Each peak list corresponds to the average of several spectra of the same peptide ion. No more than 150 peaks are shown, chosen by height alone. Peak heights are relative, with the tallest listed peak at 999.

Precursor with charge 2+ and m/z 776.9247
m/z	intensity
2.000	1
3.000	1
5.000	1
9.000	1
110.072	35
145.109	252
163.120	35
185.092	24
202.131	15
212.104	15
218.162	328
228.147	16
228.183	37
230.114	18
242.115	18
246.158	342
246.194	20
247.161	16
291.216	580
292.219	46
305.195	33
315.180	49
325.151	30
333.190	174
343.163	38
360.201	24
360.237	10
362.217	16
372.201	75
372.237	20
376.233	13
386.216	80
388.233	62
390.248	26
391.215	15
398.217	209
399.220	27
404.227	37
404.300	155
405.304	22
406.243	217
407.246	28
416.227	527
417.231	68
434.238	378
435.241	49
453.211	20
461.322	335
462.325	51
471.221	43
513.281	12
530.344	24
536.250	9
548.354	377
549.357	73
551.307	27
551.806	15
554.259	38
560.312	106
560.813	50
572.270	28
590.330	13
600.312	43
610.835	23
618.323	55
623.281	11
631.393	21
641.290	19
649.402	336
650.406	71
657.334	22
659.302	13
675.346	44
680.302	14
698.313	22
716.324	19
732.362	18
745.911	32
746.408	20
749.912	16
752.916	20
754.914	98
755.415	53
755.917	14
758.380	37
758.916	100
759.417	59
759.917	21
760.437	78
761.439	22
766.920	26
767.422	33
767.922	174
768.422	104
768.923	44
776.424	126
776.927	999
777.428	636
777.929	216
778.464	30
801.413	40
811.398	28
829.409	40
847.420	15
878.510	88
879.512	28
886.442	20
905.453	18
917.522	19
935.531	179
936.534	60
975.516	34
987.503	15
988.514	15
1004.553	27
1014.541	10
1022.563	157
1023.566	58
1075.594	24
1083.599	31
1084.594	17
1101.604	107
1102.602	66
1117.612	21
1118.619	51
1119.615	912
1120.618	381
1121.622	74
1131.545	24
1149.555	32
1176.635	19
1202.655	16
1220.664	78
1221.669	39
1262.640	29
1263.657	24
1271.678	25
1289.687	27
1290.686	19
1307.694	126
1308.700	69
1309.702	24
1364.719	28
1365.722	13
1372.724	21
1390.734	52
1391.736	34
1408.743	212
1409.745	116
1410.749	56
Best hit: (itraq4)-TSTPSGTQTSGLK(itraq4)
Confidence in the match: 0.99
Modifications: an iTRAQ 4-plex tag on the N-terminus and an iTRAQ 4-plex tag on K13
Chemical formula: C59[13C]6H113N17[15N]2O24
Theoretical neutral mass: 1551.8348 Da
Share of listed intensity explained: 80%
Order not shown by the fragments: T7-Q8
Labelled peaks: 776.93 prec++, 1119.62 y10, 777.43 prec++ M+1, 291.22 y1, 416.23 b3-H2O, 1120.62 y10 M+1, 434.24 b3, 548.35 y4, 246.16 b1, 649.40 y5, 461.32 y3, 218.16 a1, 145.11 whole tag, 406.24 a3, 777.93 prec++ M+2, 935.53 y8, 333.19 b2, 767.92 prec-H2O++, 1022.56 y9, 404.30 y2, 1307.69 y12, 1101.60 y10-H2O, 560.31 y10++, 768.42 prec-H2O++ M+1, 878.51 y7, 1220.66 y11, 760.44 y6-NH3, 1121.62 y10 M+2, 549.36 y4 M+1, 650.41 y5 M+1, 1308.70 y12 M+1, 417.23 b3-H2O M+1, 1102.60 y10-H2O M+1, 936.53 y8 M+1, 1023.57 y9 M+1, 618.32 b5, 462.33 y3 M+1, 560.81 y10++ M+1, 315.18 b2-H2O, 435.24 b3 M+1, 292.22 y1 M+1, 675.35 b6, 768.92 prec-H2O++ M+2, 471.22 PSGTQ internal, 600.31 b5-H2O, 1221.67 y11 M+1, 343.16 TPSG internal, 758.38 b7-H2O, 305.20 a2, 1149.56 b11, 1262.64 b12, 407.25 a3 M+1, 879.51 y7 M+1, 572.27 PSGTQT internal, 1004.55 y9-H2O, 551.31 y10-H2O++, 1289.69 y12-H2O, 530.34 y4-H2O, 1309.70 y12 M+2, 185.09 PS internal, 1263.66 b12 M+1, 1131.55 b11-H2O, 610.84 y11++, 761.44 y6-NH3 M+1, 657.33 b6-H2O, 405.30 y2 M+1, 631.39 y5-H2O, 886.44 b8-H2O, 917.52 y8-H2O, 1290.69 y12-H2O M+1, 230.11 TQ internal, 242.12 PSG internal, 1202.66 y11-H2O, 247.16 b1 M+1, 212.10 TQ-H2O internal, 551.81 y10-H2O++ M+1, 590.33 a5, 513.28 b4-H2O

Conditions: The biological material was derived from Plasmodium falciparum. Note that fragmentation was by HCD.